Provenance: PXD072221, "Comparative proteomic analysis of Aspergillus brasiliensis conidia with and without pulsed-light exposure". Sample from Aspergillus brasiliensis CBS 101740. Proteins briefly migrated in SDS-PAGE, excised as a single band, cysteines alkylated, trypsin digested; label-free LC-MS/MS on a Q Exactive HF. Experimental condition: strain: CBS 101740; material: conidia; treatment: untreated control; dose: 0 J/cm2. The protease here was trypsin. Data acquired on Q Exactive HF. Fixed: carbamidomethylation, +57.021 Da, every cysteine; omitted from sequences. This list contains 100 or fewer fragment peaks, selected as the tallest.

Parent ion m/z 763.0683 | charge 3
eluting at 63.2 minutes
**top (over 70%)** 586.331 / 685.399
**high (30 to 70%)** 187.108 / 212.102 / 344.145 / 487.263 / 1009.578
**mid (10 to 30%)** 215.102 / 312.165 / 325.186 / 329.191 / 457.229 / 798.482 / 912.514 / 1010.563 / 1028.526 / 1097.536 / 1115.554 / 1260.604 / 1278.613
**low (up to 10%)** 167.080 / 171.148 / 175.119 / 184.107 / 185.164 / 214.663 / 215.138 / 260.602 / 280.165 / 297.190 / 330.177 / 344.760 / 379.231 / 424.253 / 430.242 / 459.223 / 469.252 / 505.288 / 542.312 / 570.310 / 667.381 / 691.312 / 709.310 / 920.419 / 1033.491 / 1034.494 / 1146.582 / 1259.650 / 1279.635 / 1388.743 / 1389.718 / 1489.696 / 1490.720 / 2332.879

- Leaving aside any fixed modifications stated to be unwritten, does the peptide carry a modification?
  No, nothing to report.

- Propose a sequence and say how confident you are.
  DVELLSNKESYPNIVVGTPGR
Reliability: 99%

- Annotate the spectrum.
  y1: 175.119
internal PN-CO: 184.107
a2: 187.108
internal PN: 212.102
b2: 215.102
y3-NH3: 312.165
internal PNI: 325.186
y3: 329.191
internal SNK: 330.177
b3: 344.145
internal PNIV: 424.253
y4: 430.242
b4: 457.229
internal SNKE: 459.223
y5-H2O: 469.252
y5: 487.263
y10 2+: 505.288
b5: 570.310
y6: 586.331
y7-H2O: 667.381
y7: 685.399
y8: 798.482
y9: 912.514
y10: 1009.578
b9: 1028.526
b10-H2O: 1097.536
b10: 1115.554
y12: 1259.650
b11-H2O: 1260.604
b11: 1278.613
b13: 1489.696